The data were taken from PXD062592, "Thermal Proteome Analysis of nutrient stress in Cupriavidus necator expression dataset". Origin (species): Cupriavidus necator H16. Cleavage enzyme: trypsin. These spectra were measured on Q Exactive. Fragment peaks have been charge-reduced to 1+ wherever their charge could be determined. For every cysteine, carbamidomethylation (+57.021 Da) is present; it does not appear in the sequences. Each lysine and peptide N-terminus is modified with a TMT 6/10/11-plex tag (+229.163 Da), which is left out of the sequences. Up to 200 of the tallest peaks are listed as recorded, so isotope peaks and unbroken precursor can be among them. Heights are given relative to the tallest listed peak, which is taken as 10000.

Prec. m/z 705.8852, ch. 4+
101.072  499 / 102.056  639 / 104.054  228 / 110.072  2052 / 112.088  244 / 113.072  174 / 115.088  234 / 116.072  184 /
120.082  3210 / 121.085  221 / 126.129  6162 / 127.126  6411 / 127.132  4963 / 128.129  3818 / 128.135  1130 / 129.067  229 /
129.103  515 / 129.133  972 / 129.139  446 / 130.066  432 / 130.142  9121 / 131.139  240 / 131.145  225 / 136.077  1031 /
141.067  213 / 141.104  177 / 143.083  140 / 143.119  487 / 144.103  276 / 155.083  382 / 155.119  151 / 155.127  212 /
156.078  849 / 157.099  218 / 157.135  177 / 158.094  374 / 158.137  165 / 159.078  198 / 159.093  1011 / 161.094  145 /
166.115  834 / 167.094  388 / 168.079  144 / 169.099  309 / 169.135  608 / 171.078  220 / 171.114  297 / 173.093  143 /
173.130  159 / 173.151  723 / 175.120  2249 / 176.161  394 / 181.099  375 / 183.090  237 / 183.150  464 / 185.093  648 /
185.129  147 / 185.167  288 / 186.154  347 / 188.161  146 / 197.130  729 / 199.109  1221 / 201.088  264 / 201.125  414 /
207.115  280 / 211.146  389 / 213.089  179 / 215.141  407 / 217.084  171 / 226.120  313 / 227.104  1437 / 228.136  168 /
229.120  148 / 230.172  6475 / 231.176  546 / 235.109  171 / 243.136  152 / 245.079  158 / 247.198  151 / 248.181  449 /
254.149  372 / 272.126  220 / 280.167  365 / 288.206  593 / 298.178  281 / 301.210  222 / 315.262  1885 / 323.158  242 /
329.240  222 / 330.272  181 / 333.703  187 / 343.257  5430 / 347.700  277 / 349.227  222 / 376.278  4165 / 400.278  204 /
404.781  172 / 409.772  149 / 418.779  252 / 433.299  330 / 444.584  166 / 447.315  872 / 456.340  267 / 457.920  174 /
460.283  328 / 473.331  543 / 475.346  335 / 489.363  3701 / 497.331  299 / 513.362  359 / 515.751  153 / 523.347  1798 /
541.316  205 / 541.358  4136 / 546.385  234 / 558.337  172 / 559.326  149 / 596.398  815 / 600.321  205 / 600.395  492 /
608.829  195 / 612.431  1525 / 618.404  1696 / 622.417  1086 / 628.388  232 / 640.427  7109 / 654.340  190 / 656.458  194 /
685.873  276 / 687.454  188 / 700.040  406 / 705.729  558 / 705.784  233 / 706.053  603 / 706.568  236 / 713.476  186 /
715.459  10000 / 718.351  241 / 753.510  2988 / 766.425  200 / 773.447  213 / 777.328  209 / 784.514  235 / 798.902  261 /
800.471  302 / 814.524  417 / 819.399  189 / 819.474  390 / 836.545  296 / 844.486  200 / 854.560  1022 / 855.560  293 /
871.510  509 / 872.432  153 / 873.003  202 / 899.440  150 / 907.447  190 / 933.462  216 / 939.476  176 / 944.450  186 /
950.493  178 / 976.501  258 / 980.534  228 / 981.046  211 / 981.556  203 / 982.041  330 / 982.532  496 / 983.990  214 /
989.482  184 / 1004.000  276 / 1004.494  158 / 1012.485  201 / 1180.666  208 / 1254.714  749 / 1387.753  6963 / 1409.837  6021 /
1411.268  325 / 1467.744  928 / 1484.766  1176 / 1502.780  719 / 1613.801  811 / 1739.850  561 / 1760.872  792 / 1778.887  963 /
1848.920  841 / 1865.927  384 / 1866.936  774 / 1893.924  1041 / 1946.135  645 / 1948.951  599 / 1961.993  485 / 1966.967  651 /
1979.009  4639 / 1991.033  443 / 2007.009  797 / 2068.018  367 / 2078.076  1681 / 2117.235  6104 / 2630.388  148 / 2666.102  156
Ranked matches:
1. LPTVLTTSFEDGPNGPLVPELK and a potassium ion in place of a proton (+37.956 Da), position not fixed by the fragments - 90%
Measured neutral mass: 2819.512 Da
Marked peaks: 715.459 y4; 130.142 tag reporter; 640.427 b4; 230.172 tag ion; 127.126 tag reporter; 126.129 tag reporter; 343.257 b1; 127.132 tag reporter; 1979.009 a17; 376.278 y1; 541.358 b3; 128.129 tag reporter; 489.363 y2; 120.082 imm F; 753.510 b5; 315.262 a1; 523.347 b3-H2O; 618.404 y3; 612.431 a4; 227.104 internal PE; 199.109 internal PT; 1484.766 y12-H2O; 128.135 tag reporter; 622.417 b4-H2O; 1893.924 b16; 854.560 b6; 129.133 tag reporter; 1778.887 y14; 1848.920 y15-NH3; 1613.801 y13-H2O; 2007.009 b17; 1760.872 y14-H2O; 1866.936 y15 iso1; 197.130 internal VP; 1502.780 y12; 1966.967 y16; 102.056 imm E; 169.135 internal VP-CO; 1948.951 y16-H2O; 1739.850 b14; 231.176 tag ion iso1; 600.395 y3-H2O; 183.150 internal PL-CO; 129.139 tag reporter; 814.524 y5; 201.125 internal TV; 215.141 internal LT; 211.146 internal PL; 1865.927 y15; 155.083 internal GP; 181.099 internal PT-H2O; 2068.018 y17; 280.167 internal PTV-H2O; 513.362 a3; 171.114 internal PT-CO; 836.545 b6-H2O; 855.560 b6 iso1; 298.178 internal PTV; 207.115 internal SF-CO; 131.139 tag reporter; 131.145 tag reporter; 349.227 y4-H2O²⁺; 121.085 imm F iso1; 933.462 y15²⁺; 983.990 y16²⁺; 235.109 internal SF; 173.130 internal TV-CO; 243.136 internal EL